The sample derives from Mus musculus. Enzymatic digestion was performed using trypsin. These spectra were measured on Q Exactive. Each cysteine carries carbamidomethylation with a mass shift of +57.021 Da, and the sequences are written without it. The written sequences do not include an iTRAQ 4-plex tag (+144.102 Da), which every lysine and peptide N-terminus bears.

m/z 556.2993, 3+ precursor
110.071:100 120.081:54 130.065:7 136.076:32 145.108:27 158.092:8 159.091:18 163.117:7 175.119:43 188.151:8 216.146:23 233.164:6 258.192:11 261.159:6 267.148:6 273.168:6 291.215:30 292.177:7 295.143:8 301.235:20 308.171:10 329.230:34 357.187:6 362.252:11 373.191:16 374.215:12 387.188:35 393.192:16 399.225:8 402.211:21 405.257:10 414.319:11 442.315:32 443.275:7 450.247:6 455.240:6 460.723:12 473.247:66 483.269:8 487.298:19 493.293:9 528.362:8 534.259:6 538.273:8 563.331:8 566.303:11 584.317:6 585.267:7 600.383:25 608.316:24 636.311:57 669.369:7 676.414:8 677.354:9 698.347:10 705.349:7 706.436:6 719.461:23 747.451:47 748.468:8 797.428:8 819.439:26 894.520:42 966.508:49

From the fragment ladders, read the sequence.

The precursor at m/z 556.2993, charge 3+, has a neutral mass of 1665.876 Da.

Start at 19.018 (water plus a proton) and follow the y series from the C-terminus:
y1 175.119: +156.101 = R
y3 374.215: +199.096 = tentatively A + Q, order unknown
y4 487.298: +113.083 = L/I
y5 600.383: +113.085 = L/I
y6 747.451: +147.068 = F
y7 894.520: +147.069 = F
From: last y ion; to: whole peptide (MH+); difference: 772.36 = residues not identified by this step

b series | from N-terminus | start H+ (1.007):
b? 273.168: +272.161 = tentatively Q, or A + G, after taking off the terminal +144.10, order unknown
b? 402.211: +129.043 = E
b? 473.247: +71.036 = A
b? 636.311: +163.064 = Y

b 636.311 plus y 894.520 differs from the neutral mass plus two protons by 137.06 = H

Reading, N- to C-terminus: [272.161 Da]EAYHFFLL[199.096 Da]R (unresolved stretches are given as masses). Each L may be isoleucine.

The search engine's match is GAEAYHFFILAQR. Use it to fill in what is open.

- [iTRAQ4plex]-GA: calculated 272.161, observed 272.161
- AQ: calculated 199.096, observed 199.096
Its calculated mass is 1665.875 Da, and the precursor gives 1665.876.

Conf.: secure, 99%
Ion assignments: 110.071 is H immonium, 120.081 is F immonium, 136.076 is Y immonium, 145.108 is cleaved tag, 158.092 is y1-NH3+, 175.119 is y1+, 233.164 is int. FI-CO, 261.159 is int. FI, 267.148 is int. FF-CO, 273.168 is b2+, 295.143 is int. FF, 357.187 is y3-NH3+, 374.215 is y3+, 387.188 is b6++, 402.211 is b3+, 455.240 is b4-H2O+, 460.723 is b7++, 473.247 is b4+, 487.298 is y4+, 534.259 is b8++, 600.383 is y5+, 608.316 is a5+, 636.311 is b5+, 747.451 is y6+, 894.520 is y7+